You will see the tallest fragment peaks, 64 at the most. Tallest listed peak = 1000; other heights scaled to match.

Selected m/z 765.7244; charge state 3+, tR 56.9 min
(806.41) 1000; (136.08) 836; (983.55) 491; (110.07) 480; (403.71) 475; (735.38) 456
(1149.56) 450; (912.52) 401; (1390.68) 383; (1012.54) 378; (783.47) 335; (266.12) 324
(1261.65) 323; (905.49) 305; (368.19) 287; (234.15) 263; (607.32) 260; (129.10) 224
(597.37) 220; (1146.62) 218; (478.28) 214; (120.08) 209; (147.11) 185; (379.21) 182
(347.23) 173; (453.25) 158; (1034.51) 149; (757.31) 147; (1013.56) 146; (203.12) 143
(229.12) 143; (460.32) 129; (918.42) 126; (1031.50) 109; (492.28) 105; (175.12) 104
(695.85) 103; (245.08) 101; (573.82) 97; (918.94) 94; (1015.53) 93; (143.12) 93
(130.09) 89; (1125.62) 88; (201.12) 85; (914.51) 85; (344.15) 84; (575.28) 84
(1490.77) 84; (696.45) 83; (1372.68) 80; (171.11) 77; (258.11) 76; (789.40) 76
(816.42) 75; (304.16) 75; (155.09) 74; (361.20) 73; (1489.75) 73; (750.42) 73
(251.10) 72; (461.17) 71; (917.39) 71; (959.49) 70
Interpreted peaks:
- imm H, 110.07
- y1-H2O+, 129.10
- y1-NH3+, 130.09
- imm Y, 136.08
- int(AV-CO), 143.12
- y1+, 147.11
- int(AV), 171.11
- int(LS), 201.12
- int(VE), 229.12
- y2+, 234.15
- int(ED), 245.08
- int(EQ), 258.11
- b2+, 266.12
- b5++, 304.16
- int(VED), 344.15
- y3+, 347.23
- b3-H2O+, 361.20
- b6++, 368.19
- b3+, 379.21
- b7++, 403.71
- b8++, 453.25
- y4+, 460.32
- b4+, 478.28
- y9++, 492.28
- y10++, 573.82
- b10++, 575.28
- y5+, 597.37
- b5+, 607.32
- y12++, 695.85
- y6+, 696.45
- b6+, 735.38
- y7+, 783.47
- b7-NH3+, 789.40
- b7+, 806.41
- b8+, 905.49
- y8+, 912.52
- b16++, 918.42
- y9+, 983.55
- y18++, 1015.53
- b18++, 1031.50
- b9+, 1034.51
- y10+, 1146.62
- b10+, 1149.56
- y11+, 1261.65
- y12-H2O+, 1372.68
- y12+, 1390.68
- y13+, 1489.75
Candidate sequences:
#1 HQIVEQAVEDYAESVHLLSK | 0.99
PTMs: none
Elemental formula: C101H159N27O34
Calculated mass: 2294.1543 Da
Error: -1.3 ppm
Share of listed intensity explained: 85%
Cleavages seen: 18 of 19
Precursor neutral mass: 2294.151 Da

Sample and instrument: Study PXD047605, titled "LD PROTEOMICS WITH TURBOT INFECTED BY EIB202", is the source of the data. Species: Scophthalmus maximus. Sample details: material: liver lipid droplets; time: 48 hours post-injection; treatment: PBS injection (control). The proteins underwent trypsin digestion. Peptides were fragmented with HCD and the spectra were recorded on Q Exactive HF.